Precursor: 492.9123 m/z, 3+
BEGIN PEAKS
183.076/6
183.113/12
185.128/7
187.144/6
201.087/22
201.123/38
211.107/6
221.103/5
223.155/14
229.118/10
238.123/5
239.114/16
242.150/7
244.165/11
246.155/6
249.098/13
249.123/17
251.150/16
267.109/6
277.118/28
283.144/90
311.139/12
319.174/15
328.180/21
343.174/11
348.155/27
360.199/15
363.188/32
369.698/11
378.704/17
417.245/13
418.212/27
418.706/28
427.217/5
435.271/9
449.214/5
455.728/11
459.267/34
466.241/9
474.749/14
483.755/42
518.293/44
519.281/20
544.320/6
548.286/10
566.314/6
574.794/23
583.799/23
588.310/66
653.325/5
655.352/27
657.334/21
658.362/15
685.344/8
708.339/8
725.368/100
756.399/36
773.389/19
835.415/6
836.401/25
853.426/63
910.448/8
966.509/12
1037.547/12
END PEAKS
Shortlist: {"YFEAIQHEVNAR": 0.99}
Modified residues: none
Theoretical neutral mass: 1475.7157 Da
Organism: Chlorobaculum tepidum
Order not shown by the fragments: A11-R12
Peak identities:
m/z 246.16: y_2 +AR
m/z 360.20: y_3 +N
m/z 459.27: y_4 +V
m/z 588.31: y_5 +E
m/z 725.37: y_6 +H
m/z 363.19: y_6^2+
m/z 853.43: y_7 +Q
m/z 427.22: y_7^2+
m/z 966.51: y_8 +I
m/z 483.76: y_8^2+
m/z 1037.55: y_9 +A
m/z 519.28: y_9^2+
m/z 583.80: y_10^2+ +E
m/z 657.33: y_11^2+ +F
m/z 311.14: b_2 +YF
m/z 343.17: y_3-NH3
m/z 708.34: y_6-NH3
m/z 835.42: y_7-H2O
m/z 836.40: y_7-NH3
m/z 418.21: y_7-H2O^2+
m/z 418.71: y_7-NH3^2+
m/z 474.75: y_8-H2O^2+
m/z 574.79: y_10-H2O^2+
m/z 283.14: a_2
m/z 183.08: EA-H2O internal
m/z 185.13: AI internal
m/z 201.09: EA internal
m/z 201.12: EV-CO internal
m/z 211.11: EV-H2O internal
m/z 229.12: EV internal
m/z 239.11: HE-CO internal
m/z 242.15: IQ internal
m/z 249.10: HE-H2O internal
m/z 249.12: FE-CO internal
m/z 267.11: HE internal
m/z 277.12: FE internal
m/z 348.16: FEA internal
Probably mixed in: HLALMHDNGVVNR [z=3] - b_2 251.15, b_4 435.27, y_5 544.32, b_5 566.31, y_6 658.36, y_7 773.39, y_8 910.45

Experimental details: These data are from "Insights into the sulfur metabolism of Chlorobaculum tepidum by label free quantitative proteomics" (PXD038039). The sample was taken from Chlorobaculum tepidum TLS. Label-free proteomics of the green sulfur bacterium Chlorobaculum tepidum at different metabolic states: sulfur production (10 h), start (20 h) and end (40 h) of sulfur consumption after incubation. Whole cell lysates and purified extracellular sulfur globules were analysed. Experimental condition: material: whole cell lysate; time: 20 hours post incubation. Proteolysis was carried out with trypsin. Fragmentation technique: HCD.